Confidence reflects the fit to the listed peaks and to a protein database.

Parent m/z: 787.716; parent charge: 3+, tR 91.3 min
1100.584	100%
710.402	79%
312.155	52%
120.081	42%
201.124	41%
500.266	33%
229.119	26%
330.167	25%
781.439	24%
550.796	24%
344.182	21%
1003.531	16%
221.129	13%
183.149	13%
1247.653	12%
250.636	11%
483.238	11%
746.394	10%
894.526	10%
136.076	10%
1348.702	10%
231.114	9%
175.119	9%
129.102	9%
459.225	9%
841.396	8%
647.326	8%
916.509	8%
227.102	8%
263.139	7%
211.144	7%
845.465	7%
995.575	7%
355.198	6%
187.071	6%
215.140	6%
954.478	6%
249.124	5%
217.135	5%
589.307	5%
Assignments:
- y1, 175.12
- y4, 500.27
- y4²⁺, 250.64
- y6, 710.40
- y7, 781.44
- y8, 894.53
- y9, 995.58
- y4-NH3, 483.24
- imm(F), 120.08
Possible peptides:
- VNC(+57.02)EDNTSLGEFTLAPIPPMR | 0.90
Formula: C101H161N27O34S2; Bonds covered: 6 of 20; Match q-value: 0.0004

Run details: This sample is of Sporothrix sp. origin. The proteins were cleaved with trypsin. Data were collected with HCD fragmentation on Orbitrap Exploris 480.